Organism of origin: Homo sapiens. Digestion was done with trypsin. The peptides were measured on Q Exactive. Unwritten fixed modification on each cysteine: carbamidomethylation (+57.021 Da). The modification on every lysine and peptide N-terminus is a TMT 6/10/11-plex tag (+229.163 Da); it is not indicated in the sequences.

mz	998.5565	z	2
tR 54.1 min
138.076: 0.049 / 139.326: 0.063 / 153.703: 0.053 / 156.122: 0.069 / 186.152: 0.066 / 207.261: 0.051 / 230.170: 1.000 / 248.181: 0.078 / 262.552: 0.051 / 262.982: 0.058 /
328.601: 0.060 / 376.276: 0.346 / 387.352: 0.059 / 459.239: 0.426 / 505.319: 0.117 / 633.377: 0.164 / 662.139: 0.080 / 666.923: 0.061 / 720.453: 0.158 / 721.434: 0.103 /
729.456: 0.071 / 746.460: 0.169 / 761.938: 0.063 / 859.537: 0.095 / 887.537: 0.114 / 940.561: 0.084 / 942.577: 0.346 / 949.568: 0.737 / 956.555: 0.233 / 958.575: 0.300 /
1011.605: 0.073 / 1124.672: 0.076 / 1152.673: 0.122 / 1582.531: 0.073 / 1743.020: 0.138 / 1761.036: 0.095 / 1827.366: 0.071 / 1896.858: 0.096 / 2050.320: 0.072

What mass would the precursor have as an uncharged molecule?
Taking the proton mass 1.00728 off the m/z and then multiplying by 2 gives 1995.098 Da.

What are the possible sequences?
GGDAKS(ph)PVLQEK, probability 99%

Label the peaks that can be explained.
y1 376.276; y2 505.319; y3 633.377; y4 746.460; y6 942.577; b3 459.239; b5 887.537; y7-H3PO4 1011.605; y9-H3PO4++ 720.453; b6-H3PO4 956.555; b8-H3PO4 1152.673; b11-H3PO4++ 761.938; a5 859.537; p-H3PO4++ 949.568; whole tag 230.170

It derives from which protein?
Zinc finger protein 316 (ZNF316, A6NFI3), residues 107 to 118.

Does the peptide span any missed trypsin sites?
Missed cleavages: 1; C-terminal to K5.

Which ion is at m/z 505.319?
m/z 505.319 represents y2, namely the last 2 residues (EK), charge 1+.